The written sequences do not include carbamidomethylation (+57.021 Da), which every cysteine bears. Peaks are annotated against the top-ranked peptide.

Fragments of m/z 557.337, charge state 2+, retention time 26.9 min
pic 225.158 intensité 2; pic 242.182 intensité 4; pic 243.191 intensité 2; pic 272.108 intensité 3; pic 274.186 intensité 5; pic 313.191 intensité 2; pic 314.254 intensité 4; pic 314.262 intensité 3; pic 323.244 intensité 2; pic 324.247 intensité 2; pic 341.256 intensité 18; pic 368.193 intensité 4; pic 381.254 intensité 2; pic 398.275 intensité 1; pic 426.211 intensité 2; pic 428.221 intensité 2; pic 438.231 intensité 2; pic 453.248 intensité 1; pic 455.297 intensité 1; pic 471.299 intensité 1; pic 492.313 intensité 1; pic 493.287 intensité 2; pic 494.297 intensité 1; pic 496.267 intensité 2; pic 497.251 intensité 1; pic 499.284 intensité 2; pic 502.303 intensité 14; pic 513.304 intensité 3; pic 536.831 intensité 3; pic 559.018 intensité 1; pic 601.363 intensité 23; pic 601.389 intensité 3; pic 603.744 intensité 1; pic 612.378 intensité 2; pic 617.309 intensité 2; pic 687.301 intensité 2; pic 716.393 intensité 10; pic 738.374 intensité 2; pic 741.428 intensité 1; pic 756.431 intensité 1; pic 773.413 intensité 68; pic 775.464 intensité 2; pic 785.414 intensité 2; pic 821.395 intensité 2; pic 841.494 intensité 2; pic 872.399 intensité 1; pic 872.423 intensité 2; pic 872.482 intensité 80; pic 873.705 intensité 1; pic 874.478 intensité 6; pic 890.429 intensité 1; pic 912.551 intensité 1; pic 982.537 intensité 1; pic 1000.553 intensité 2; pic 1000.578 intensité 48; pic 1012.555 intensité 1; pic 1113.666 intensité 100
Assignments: 225.158 b2-NH3, 242.182 b2, 274.186 y2, 323.244 b3-H2O, 341.256 b3, 381.254 b4-NH3, 398.275 b4, 496.267 b5-NH3, 502.303 y4, 513.304 b5, 601.363 y5, 612.378 b6, 716.393 y6, 773.413 y7, 872.482 y8, 1000.578 y9, 1113.666 p
Putative peptide: LKVGDVVEVR
Conf.: 99%
Alternative assignments: nothing close
Modifications: none; Theoretical neutral mass: 1112.6554 Da; Share of listed intensity explained: 83%; Backbone bonds with an ion: 7 of 9; From protein: Small ribosomal subunit protein uS4 (rpsD, Q57DS5); Measured neutral mass: 1112.659 Da; Stretches of unproven order: V7-E8, V9-R10

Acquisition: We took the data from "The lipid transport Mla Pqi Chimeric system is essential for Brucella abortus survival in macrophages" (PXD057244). This one is from Brucella abortus. Sample conditions: material: cell lysate; extract: Strep-tag affinity pull-down of MpcA (MagStrep XT beads). Proteins were cut into peptides with trypsin. The mass spectrometer used for acquisition was timsTOF Pro.